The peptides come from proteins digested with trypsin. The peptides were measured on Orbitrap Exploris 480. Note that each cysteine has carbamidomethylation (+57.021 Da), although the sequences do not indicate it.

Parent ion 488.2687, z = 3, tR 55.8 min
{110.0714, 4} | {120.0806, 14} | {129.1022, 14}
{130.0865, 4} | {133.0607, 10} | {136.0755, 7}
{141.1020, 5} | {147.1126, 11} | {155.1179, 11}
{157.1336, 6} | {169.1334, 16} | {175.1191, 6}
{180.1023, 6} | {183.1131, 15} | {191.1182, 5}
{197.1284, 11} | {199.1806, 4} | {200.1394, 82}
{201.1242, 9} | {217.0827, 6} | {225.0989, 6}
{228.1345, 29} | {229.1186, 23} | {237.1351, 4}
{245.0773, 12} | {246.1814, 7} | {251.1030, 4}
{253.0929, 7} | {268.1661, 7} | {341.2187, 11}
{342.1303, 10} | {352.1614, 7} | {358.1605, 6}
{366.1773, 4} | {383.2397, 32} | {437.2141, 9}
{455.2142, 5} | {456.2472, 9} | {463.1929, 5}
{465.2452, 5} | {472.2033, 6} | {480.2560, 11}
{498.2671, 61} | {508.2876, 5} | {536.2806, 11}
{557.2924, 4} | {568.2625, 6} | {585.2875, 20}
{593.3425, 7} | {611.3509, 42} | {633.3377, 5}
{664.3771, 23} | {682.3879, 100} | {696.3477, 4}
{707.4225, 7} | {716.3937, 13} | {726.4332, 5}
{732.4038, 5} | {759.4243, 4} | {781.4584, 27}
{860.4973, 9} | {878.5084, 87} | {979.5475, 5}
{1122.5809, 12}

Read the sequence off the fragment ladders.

The precursor sits at m/z 488.2687 with charge 3+, so the neutral mass is 1461.784 Da.

The y-ion series, read from the C-terminus, with a start of 19.018 (water plus a proton):
y1 147.1126: +128.0948 = K
y2 246.1814: +99.0688 = V
y3 383.2397: +137.0583 = H
y4 498.2671: +115.0274 = maybe D
y5 611.3509: +113.0838 = L/I
y6 682.3879: +71.0370 = A
y7 781.4584: +99.0705 = V
y8 878.5084: +97.0500 = P
y10 1122.5809: +244.0725 = maybe D + E, or M(+15.99) + P; order not shown
Gap between the last y ion and the whole peptide (MH+): 340.21 = an unread stretch

The b ladder begins at 1.007 (a proton) and is read from the N-terminus:
b2 228.1345: +227.1272 = maybe A + R, or L/I + N, or Q + V; order not shown
b3 341.2187: +113.0842 = L/I
b4 456.2472: +115.0285 = D
b5 585.2875: +129.0403 = E

What the steps support is [227.1272]LDEPVAL[115.0274]HVK; they leave the rest open. Mass does not tell L from I, so L stands for either.

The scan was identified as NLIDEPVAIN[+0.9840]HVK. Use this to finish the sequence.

227.1272 = NL (calculated 227.127)
115.0274 = N[+0.9840] (calculated 115.027)
Whole peptide: calculated 1461.783 Da, measured 1461.784.

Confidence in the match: confident, 99%
Ions assigned:
y6+: 682.39
y8+: 878.51
a2+: 200.14
y4+: 498.27
y5+: 611.35
y3+: 383.24
b2+: 228.13
y7+: 781.46
int(ID): 229.12
b5+: 585.29
int(PV-CO): 169.13
y1-H2O+: 129.10
int(DE): 245.08
y10+: 1122.58
y1+: 147.11
b3+: 341.22
int(PV): 197.13
y4-H2O+: 480.26
int(DEP): 342.13
int(AIN[+0.9840]H): 437.21
int(ID-CO): 201.12
b4+: 456.25
int(N[+0.9840]HV): 352.16
int(N[+0.9840]H): 253.09
y2+: 246.18
int(PVA): 268.17
b5-NH3+: 568.26
int(IDE): 358.16
int(DE-CO): 217.08
int(N[+0.9840]H-CO): 225.10
int(PVAIN[+0.9840]H): 633.34
int(IDEP): 455.21
int(IN[+0.9840]HV): 465.25
imm H: 110.07
y1-NH3+: 130.09
a5+: 557.29
int(HV): 237.14
int(IN[+0.9840]H): 366.18